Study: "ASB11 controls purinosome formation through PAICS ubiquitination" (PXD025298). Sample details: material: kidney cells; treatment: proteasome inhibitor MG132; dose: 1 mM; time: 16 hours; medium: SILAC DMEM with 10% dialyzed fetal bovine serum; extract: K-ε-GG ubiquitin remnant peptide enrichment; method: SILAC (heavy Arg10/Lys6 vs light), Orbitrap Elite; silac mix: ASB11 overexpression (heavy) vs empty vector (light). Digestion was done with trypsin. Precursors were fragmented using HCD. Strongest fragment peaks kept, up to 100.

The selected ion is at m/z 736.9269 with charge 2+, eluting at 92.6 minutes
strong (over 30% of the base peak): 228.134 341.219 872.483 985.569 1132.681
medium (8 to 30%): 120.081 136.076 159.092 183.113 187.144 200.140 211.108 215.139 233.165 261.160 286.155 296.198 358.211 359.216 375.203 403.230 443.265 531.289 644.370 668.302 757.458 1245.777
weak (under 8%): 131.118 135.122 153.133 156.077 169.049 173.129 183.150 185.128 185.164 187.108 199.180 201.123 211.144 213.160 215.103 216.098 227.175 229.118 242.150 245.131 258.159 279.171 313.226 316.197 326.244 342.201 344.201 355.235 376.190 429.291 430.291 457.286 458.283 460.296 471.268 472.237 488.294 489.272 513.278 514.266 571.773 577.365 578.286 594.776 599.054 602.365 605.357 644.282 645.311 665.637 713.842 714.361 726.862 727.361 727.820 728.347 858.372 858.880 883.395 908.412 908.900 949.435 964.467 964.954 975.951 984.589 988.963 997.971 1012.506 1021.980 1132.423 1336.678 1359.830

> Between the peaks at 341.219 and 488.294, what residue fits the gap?
The separation is 147.075, consistent with phenylalanine (F) at residue mass 147.068.

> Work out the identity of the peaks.
| m/z | ion |
|---|---|
| 153.133 | y1 |
| 316.197 | y2 |
| 403.230 | y3 |
| 531.289 | y4 |
| 644.370 | y5 |
| 757.458 | y6 |
| 872.483 | y7 |
| 985.569 | y8 |
| 228.134 | b2 |
| 341.219 | b3 |
| 488.294 | b4 |
| 135.122 | y1-H2O |
| 513.278 | y4-H2O |
| 514.266 | y4-NH3 |
| 211.108 | b2-NH3 |
| 471.268 | b4-NH3 |
| 200.140 | a2 |
| 313.226 | a3 |
| 460.296 | a4 |
| 199.180 | internal LL-CO |
| 201.123 | internal LD-CO |
| 216.098 | internal QS |
| 227.175 | internal LL |
| 229.118 | internal LD |
| 233.165 | internal LF-CO |
| 242.150 | internal LQ |
| 261.160 | internal LF |
| 342.201 | internal LDL |
| 355.235 | internal LLQ |
| 375.203 | internal NLF |
| 376.190 | internal FLD |
| 489.272 | internal LFLD |
| 120.081 | imm(F) |
| 136.076 | imm(Y) |

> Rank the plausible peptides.
LNLFLDLLQSYK[+6.0201]
Est. probability: 0.99

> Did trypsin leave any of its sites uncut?
There are none.